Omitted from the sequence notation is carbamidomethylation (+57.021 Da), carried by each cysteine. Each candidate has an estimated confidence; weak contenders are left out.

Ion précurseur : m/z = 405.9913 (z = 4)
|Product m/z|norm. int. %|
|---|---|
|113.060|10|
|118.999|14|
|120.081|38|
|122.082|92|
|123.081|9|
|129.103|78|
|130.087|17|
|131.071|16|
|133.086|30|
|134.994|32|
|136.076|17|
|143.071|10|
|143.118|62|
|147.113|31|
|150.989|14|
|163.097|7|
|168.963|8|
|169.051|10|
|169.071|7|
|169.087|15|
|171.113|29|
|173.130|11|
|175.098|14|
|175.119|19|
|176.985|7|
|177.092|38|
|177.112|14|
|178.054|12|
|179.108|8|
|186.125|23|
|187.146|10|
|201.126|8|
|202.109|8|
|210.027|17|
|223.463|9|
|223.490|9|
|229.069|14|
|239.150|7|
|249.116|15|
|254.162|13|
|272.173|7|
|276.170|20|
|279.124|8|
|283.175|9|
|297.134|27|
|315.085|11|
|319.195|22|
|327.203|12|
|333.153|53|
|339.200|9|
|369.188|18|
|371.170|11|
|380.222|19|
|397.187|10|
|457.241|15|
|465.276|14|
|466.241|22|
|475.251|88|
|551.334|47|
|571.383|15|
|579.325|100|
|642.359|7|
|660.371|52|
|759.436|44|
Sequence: PRDPLIGIVGKPSSGK 0.99
Elemental formula: C72H125N21O21; Theoretical neutral mass: 1619.9359 Da; Mass error: +0.1 ppm; Explained intensity: 42%; Backbone bonds with an ion: 9 of 15; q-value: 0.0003; Protein match: Uncharacterized GTP-binding protein YGR210C (YGR210C, P42942); Organism: Saccharomyces cerevisiae; Measured neutral mass: 1619.936 Da; Residues the ladder does not order: P1-R2, G7-I8, G10-K11, P12-G15
Ions assigned:
579.33: b5
475.25: y5
129.10: y1-H2O
660.37: y7
551.33: a5
759.44: y8
147.11: y1
186.13: y2-H2O
466.24: b4
380.22: y8++
369.19: b3
130.09: y1-NH3
457.24: y5-H2O
465.28: y10++
254.16: b2
327.20: internal-GIVG
283.18: internal-GKP
642.36: y7-H2O

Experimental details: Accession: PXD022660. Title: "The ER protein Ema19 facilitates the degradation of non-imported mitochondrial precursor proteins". The study's record names Chlamydomonas reinhardtii and Saccharomyces cerevisiae. Experimental condition: material: cell lysate; medium: full medium with 2% glucose; extract: GFP-Trap co-immunoprecipitation, on-bead tryptic digest. enzyme=trypsin. MS used: Q Exactive HF. Where isotope peaks gave a fragment's charge, it was converted to its singly charged m/z.